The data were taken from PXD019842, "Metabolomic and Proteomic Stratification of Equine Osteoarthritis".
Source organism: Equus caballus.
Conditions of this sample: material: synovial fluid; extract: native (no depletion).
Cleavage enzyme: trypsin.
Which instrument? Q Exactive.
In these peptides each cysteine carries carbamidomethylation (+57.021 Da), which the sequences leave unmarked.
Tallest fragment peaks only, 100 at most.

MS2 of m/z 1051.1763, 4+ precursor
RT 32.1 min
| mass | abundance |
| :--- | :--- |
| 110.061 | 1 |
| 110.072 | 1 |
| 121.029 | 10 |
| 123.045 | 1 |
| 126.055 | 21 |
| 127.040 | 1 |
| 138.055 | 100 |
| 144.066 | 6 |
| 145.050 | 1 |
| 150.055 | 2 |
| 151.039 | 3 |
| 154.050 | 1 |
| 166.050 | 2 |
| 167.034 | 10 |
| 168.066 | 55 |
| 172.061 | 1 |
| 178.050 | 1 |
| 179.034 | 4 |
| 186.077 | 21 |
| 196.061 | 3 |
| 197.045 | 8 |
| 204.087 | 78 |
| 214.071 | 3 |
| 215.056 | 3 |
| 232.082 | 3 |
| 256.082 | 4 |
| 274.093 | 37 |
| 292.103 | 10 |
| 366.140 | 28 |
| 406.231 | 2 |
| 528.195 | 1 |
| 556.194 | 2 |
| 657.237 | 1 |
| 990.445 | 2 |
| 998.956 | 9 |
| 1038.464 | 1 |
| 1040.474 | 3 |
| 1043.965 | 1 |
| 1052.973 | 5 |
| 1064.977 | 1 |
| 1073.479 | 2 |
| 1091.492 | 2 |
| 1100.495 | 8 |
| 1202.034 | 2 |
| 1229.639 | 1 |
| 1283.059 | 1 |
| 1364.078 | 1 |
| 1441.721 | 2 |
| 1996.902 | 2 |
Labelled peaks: -
Match: no confident match
Observed mass: 4200.676 Da